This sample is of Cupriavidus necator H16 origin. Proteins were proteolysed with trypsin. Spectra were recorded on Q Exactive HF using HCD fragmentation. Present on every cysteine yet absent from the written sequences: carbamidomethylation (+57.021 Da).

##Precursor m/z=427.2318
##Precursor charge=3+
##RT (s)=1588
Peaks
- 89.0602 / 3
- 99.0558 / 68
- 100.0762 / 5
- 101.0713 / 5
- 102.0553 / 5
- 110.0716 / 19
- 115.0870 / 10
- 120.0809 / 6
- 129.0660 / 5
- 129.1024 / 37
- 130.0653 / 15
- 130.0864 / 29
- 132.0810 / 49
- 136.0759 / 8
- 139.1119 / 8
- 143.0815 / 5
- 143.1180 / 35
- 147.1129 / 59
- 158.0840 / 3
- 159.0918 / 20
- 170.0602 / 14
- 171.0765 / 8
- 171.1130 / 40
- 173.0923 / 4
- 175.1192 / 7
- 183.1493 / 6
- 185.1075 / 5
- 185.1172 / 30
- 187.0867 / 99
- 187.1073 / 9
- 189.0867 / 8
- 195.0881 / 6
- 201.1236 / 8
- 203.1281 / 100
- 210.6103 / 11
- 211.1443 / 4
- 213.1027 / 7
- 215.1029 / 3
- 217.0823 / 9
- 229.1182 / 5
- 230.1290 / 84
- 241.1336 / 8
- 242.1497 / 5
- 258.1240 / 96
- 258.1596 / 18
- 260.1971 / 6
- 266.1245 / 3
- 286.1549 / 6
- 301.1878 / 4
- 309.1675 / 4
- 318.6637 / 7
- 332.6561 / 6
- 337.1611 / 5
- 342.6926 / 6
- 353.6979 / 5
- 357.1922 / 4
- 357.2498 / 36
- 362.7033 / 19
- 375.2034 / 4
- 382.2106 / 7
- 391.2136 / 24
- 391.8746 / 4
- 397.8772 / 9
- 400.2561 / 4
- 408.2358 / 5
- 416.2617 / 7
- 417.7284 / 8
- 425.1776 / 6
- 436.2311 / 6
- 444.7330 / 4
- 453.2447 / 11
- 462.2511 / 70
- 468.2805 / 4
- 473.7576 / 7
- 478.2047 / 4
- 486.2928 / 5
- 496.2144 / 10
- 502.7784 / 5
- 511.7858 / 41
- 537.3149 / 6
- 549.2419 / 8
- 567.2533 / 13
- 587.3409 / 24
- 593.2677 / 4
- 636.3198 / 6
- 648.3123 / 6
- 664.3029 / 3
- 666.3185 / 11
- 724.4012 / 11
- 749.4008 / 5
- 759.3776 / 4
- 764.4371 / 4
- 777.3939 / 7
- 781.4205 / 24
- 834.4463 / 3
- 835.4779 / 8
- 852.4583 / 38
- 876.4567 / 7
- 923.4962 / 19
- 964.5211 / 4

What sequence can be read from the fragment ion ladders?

The precursor is at m/z 427.2318, its charge is 3+, and its neutral mass is 1278.674 Da.

y ions, from the C-terminus, starting at water plus a proton (19.018):
y1 147.1129: +128.0951 = K
y2 260.1971: +113.0842 = L/I
y3 357.2498: +97.0527 = P
y4 486.2928: +129.0430 = E
y5 587.3409: +101.0481 = T
y6 724.4012: +137.0603 = H
y7 781.4205: +57.0193 = G
y8 852.4583: +71.0378 = A
y9 923.4962: +71.0379 = A
From the last y ion up to MH+: 356.18 = a stretch that the mass alone does not identify

Take a proton (1.007) as the start and read the b series from the N-terminus:
b2 258.1240: +257.1167 = a gap that could be A + W, or E + Q
b3 357.1922: +99.0682 = V

What the steps support is [257.1167 Da]VAAGHTEPLK; they leave the rest open. L stands for leucine or isoleucine, which have the same mass.

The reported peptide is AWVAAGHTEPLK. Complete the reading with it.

257.1167 Da is AW, whose residues add up to 257.116.
The peptide's calculated mass is 1278.672 Da.

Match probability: 0.99
Identified fragments: b2 = 258.12; a2 = 230.13; y9²⁺ = 462.25; y1 = 147.11; y10²⁺ = 511.79; internal-VA = 171.11; y8 = 852.46; y1-H2O = 129.10; y3 = 357.25; internal-VA-CO = 143.12; y1-NH3 = 130.09; y5 = 587.34; y7 = 781.42; y7²⁺ = 391.21; immonium W = 159.09; immonium H = 110.07; y6²⁺ = 362.70; y9 = 923.50; internal-WV-CO = 258.16; y6 = 724.40; y9-H2O²⁺ = 453.24; internal-AA-CO = 115.09; y8-H2O²⁺ = 417.73; y7-H2O²⁺ = 382.21; y2 = 260.20; internal-GH = 195.09; internal-GHTE = 425.18; internal-WV = 286.15; internal-PL-CO = 183.15; internal-AG-CO = 101.07; immonium E = 102.06; internal-AA = 143.08; y6-H2O²⁺ = 353.70; internal-AAGH = 337.16; y4 = 486.29; y10-H2O²⁺ = 502.78; internal-AG = 129.07; internal-VAA = 242.15; y4-H2O = 468.28; b3 = 357.19; internal-PL = 211.14; internal-AGH = 266.12; y8-H2O = 834.45